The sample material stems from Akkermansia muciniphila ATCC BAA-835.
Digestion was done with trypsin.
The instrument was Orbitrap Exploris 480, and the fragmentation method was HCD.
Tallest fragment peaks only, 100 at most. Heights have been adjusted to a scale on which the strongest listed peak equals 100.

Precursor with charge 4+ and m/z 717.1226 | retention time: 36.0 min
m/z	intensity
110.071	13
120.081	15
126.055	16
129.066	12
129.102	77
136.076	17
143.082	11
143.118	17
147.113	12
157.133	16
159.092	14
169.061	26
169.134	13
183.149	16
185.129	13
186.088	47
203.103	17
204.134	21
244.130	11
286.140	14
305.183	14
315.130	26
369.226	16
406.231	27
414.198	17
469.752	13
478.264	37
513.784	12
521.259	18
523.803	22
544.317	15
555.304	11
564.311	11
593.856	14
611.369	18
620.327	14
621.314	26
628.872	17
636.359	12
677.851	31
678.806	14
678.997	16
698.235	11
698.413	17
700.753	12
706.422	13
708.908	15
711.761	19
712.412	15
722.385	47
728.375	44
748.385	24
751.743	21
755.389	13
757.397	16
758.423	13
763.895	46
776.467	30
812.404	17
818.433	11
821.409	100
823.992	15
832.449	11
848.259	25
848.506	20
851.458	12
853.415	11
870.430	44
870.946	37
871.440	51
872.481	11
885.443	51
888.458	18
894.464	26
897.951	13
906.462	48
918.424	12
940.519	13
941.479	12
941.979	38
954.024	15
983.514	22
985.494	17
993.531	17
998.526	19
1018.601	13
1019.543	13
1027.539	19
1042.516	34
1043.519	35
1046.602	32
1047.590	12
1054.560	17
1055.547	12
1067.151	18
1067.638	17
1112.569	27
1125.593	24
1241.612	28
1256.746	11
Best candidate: GQEVVDKNIAAVDATLENLHQVDTTGK 0.99
Modifications: none; Calculated monoisotopic mass: 2864.4516 Da; Intensity explained: 53%; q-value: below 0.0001; Protein match: Pyruvate flavodoxin/ferredoxin oxidoreductase domain protein (Amuc_0799, B2UQ98); Location: 607-633; Taxon: Akkermansia muciniphila; Neutral mass: 2864.461 Da; Residues the ladder does not order: G1-Q2, V5-K7
Interpreted peaks:
immonium H: 110.071
y1-H2O: 129.102
AA internal: 143.082
y1: 147.113
IA-CO internal: 157.133
b2-NH3: 169.061
IA internal: 185.129
b2: 186.088
TT internal: 203.103
y2: 204.134
DK internal: 244.130
AVD internal: 286.140
y3: 305.183
b3: 315.130
y4: 406.231
b4: 414.198
y5: 521.259
y6: 620.327
y11++: 621.314
y12++: 677.851
y13++: 728.375
y7: 748.385
y14-NH3++: 755.389
y14++: 763.895
y15-H2O++: 812.404
y15++: 821.409
b8-NH3: 853.415
b8: 870.430
y16++: 870.946
y16++ iso1: 871.440
y8: 885.443
y17-NH3++: 897.951
y17++: 906.462
y18++: 941.979
b9: 983.514
y9: 998.526
b10: 1054.560
y20++: 1055.547
y10: 1112.569
b11: 1125.593
y11: 1241.612
Another precursor seems to contribute: KITIPDPNNIGPMTTWPPR, charge 3, m/z 716.72; its peaks: y3 369.226, y4 555.304, y6 757.397, y8 985.494, y9 1042.516